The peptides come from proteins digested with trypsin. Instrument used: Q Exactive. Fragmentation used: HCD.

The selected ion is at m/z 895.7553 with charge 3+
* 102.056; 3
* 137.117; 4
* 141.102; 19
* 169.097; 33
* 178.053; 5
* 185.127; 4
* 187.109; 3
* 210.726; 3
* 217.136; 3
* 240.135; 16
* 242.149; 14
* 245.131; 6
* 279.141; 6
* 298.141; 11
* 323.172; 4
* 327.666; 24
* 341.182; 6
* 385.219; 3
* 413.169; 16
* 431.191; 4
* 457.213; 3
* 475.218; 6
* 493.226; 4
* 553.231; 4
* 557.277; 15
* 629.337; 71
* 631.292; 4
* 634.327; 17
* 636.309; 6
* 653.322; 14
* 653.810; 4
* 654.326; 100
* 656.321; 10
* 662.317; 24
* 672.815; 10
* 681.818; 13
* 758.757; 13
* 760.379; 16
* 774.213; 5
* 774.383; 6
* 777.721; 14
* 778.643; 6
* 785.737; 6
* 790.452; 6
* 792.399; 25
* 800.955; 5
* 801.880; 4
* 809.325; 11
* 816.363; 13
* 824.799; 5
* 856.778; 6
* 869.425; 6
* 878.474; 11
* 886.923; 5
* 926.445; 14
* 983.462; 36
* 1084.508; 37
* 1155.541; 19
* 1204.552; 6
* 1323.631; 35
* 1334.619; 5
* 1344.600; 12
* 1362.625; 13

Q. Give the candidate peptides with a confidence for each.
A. R(+10)K(+8)SEDGTPAEDGTPAATGGSQPPSMGR(+10) (0.99)

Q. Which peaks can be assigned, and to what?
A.
m/z 654.326: y(6)
m/z 1084.508: y(11)
m/z 983.462: y(10)
m/z 1323.631: y(14)
m/z 169.097: internal PA
m/z 792.399: b(7)
m/z 662.317: y(14)++
m/z 327.666: y(6)++
m/z 141.102: internal PA-CO
m/z 1155.541: y(12)
m/z 634.327: b(5)
m/z 413.169: internal PAED
m/z 240.135: internal PAA
m/z 557.277: y(5)
m/z 653.322: y(14)-H2O++
m/z 242.149: y(2)
m/z 926.445: y(9)
m/z 1362.625: b(13)
m/z 681.818: b(13)++
m/z 1344.600: b(13)-H2O
m/z 298.141: internal PAE
m/z 672.815: b(13)-H2O++
m/z 279.141: y(5)++
m/z 1204.552: b(11)
m/z 636.309: y(6)-H2O
m/z 869.425: y(8)
m/z 341.182: internal TPAA
m/z 774.383: b(7)-H2O
m/z 185.127: y(1)
m/z 323.172: internal QPP
m/z 631.292: b(12)++
m/z 653.810: y(14)-NH3++
m/z 102.056: imm. E

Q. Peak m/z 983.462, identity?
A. That peak, m/z 983.462, is y(10): the last 10 residues (GGSQPPSMGR), charge 1+.